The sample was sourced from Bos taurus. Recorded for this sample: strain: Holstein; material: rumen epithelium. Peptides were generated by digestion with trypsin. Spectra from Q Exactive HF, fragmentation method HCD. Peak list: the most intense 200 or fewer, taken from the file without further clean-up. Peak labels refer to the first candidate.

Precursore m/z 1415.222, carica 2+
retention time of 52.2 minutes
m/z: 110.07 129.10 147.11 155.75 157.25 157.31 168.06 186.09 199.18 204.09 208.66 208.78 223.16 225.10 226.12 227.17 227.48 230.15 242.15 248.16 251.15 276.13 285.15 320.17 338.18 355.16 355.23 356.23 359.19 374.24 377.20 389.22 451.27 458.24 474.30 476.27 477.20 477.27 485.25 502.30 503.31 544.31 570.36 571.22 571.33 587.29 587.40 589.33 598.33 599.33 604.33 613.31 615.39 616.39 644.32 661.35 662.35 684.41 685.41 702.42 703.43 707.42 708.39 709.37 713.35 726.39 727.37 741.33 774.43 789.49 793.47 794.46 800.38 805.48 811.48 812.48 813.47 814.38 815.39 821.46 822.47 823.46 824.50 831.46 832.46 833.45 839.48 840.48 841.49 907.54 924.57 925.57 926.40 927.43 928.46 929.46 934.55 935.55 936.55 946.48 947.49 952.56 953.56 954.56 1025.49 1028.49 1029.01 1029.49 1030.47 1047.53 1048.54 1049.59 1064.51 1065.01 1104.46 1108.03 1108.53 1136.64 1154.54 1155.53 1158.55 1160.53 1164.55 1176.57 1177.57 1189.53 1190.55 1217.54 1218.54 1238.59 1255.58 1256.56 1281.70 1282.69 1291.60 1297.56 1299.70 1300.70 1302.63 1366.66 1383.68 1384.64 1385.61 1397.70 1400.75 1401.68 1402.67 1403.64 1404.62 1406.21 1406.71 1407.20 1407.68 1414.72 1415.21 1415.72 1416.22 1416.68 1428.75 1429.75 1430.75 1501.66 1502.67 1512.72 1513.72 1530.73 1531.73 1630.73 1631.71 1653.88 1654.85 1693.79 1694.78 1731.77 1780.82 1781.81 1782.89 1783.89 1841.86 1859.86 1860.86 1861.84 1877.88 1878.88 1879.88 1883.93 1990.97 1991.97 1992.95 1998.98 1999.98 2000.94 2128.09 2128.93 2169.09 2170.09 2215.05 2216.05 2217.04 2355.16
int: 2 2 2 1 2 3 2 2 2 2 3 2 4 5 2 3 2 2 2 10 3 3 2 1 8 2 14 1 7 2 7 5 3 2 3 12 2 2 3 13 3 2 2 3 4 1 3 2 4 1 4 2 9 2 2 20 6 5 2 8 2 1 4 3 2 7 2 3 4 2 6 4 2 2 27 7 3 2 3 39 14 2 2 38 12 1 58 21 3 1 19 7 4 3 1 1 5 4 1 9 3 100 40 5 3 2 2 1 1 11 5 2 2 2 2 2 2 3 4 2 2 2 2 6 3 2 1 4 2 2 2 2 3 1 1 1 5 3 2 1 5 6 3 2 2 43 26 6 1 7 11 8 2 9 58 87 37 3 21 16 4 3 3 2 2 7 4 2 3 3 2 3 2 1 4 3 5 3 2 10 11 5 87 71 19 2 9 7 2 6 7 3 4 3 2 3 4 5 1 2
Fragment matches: 110.07 is immonium H, 129.10 is y1-H2O, 147.11 is y1, 186.09 is int. GQ, 199.18 is a2, 223.16 is int. HI-CO, 225.10 is int. SH, 226.12 is int. PQ, 227.17 is b2, 230.15 is y2-H2O, 242.15 is int. LQ, 248.16 is y2, 251.15 is int. HI, 276.13 is int. QF, 285.15 is int. GQV, 320.17 is int. LSH-H2O, 338.18 is int. LSH, 355.16 is int. EPQ, 355.23 is b3, 356.23 is b3 iso1, 359.19 is y3-H2O, 377.20 is y3, 389.22 is int. LQF, 451.27 is int. LSHI, 474.30 is a4, 476.27 is y4, 477.20 is int. PSYE, 477.27 is y4 iso1, 485.25 is int. FLSH, 502.30 is b4, 503.31 is b4 iso1, 604.33 is y5, 615.39 is b5, 616.39 is b5 iso1, 644.32 is y6-NH3, 661.35 is y6, 662.35 is y6 iso1, 684.41 is b6-H2O, 685.41 is b6-H2O iso1, 702.42 is b6, 703.43 is b6 iso1, 774.43 is y7, 811.48 is a7, 812.48 is a7 iso1, 821.46 is b7-H2O, 822.47 is b7-H2O iso1, 831.46 is y8, 832.46 is y8 iso1, 839.48 is b7, 840.48 is b7 iso1, 841.49 is b7 iso2, 924.57 is a8, 925.57 is a8 iso1, 934.55 is b8-H2O, 935.55 is b8-H2O iso1, 936.55 is b8-H2O iso2, 946.48 is y9, 947.49 is y9 iso1, 952.56 is b8, 953.56 is b8 iso1, 954.56 is b8 iso2, 1047.53 is y10, 1048.54 is y10 iso1, 1064.51 is y19^2, 1065.01 is y19^2 iso1, 1108.03 is y20^2, 1108.53 is y20^2 iso1, 1136.64 is b10, 1158.55 is y11-H2O, 1176.57 is y11, 1177.57 is y11 iso1, 1281.70 is b11-H2O, 1282.69 is b11-NH3, 1299.70 is b11, 1300.70 is b11 iso1, 1383.68 is y13-H2O, 1384.64 is y13-NH3, 1400.75 is a12, 1401.68 is y13, 1406.21 is parent-H2O^2, 1406.71 is parent-H2O^2 iso1, 1407.20 is parent-H2O^2 iso2, 1415.21 is parent^2, 1415.72 is parent^2 iso1, 1416.22 is parent^2 iso2, 1428.75 is b12, 1429.75 is b12 iso1, 1430.75 is b12 iso2, 1512.72 is y14-H2O, 1513.72 is y14-H2O iso1, 1530.73 is y14, 1531.73 is y14 iso1, 1653.88 is b14, 1693.79 is y15, 1694.78 is y15 iso1, 1780.82 is y16, 1782.89 is b15, 1783.89 is b15 iso1, 1859.86 is y17-H2O, 1860.86 is y17-H2O iso1, 1877.88 is y17, 1878.88 is y17 iso1, 1879.88 is y17 iso2, 1990.97 is y18, 1991.97 is y18 iso1, 1998.98 is b17, 1999.98 is b17 iso1, 2169.09 is b19, 2170.09 is b19 iso1, 2215.05 is y20, 2216.05 is y20 iso1, 2217.04 is y20 iso2
Candidate: LLQFLSHIPSYEPQETDGLGQVETK
Assignment confidence: very strong
Formula: C127H197N31O42
Explained intensity: 84%
Protein: Periplakin (PPL, F1N2K8)
Residues: 854-878
Protein's organism: Bos taurus
Order not shown by the fragments: P13-Q14